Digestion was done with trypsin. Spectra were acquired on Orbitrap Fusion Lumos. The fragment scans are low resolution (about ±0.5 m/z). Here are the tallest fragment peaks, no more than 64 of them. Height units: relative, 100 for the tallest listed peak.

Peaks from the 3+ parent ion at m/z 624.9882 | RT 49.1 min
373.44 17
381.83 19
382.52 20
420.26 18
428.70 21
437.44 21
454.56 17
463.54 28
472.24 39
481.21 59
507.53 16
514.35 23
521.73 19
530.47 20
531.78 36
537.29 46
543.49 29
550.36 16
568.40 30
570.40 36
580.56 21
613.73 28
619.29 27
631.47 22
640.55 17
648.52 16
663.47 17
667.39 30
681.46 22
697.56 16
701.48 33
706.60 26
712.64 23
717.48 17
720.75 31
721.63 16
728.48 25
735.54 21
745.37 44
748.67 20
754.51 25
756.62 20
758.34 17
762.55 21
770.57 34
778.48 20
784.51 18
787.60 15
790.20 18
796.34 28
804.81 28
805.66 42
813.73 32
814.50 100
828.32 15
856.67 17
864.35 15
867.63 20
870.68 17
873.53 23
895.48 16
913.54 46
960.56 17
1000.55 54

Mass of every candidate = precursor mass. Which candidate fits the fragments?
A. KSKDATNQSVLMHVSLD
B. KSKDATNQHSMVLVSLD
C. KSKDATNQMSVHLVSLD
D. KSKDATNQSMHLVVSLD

Candidate A: KSKDATNQSVLMHVSLD. Matches among the b and y ions: 17 for A, 11 for B, 11 for C and 14 for D.

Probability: 0.99
Interpreted peaks:
y7: 814.50
b9++ or b13+++: 481.21
y9: 1000.55
y8: 913.54
b7: 745.37
y5: 570.40
b14++: 770.57
y6: 701.48
b13++: 720.75
parent-H2O+++: 619.29
b8: 873.53
b6: 631.47
b8++: 437.44
b10++ or b5: 530.47
b16++: 870.68
b7++: 373.44
b9: 960.56
a7: 717.48